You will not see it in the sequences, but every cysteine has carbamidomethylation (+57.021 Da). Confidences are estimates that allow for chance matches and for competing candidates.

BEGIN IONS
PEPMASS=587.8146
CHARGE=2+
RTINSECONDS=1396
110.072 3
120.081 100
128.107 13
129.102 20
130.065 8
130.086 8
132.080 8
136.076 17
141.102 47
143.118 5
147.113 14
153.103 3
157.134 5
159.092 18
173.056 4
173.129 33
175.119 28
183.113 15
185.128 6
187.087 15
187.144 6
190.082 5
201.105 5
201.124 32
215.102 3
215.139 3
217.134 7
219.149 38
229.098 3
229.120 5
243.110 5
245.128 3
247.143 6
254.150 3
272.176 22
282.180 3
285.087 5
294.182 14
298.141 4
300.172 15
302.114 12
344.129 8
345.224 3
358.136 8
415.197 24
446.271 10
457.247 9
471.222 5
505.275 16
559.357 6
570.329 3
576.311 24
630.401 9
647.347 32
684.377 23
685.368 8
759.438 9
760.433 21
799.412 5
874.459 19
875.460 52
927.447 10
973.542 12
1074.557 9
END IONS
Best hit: LWDLAAGTTAR
Confidence: very strong, 99%
Mods: none | Calculated mass: 1173.6142 Da | Error: +0.4 ppm | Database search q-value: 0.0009 | Neutral mass: 1173.615 Da
Peak identities:
| m/z | ion |
|---|---|
| 875.460 | y9 |
| 647.347 | y7 |
| 175.119 | y1 |
| 576.311 | y6 |
| 415.197 | b3 |
| 272.176 | a2 |
| 760.433 | y8 |
| 159.092 | imm. W |
| 505.275 | y5 |
| 300.172 | b2 |

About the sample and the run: The protease used was trypsin. Spectra were acquired on Q Exactive.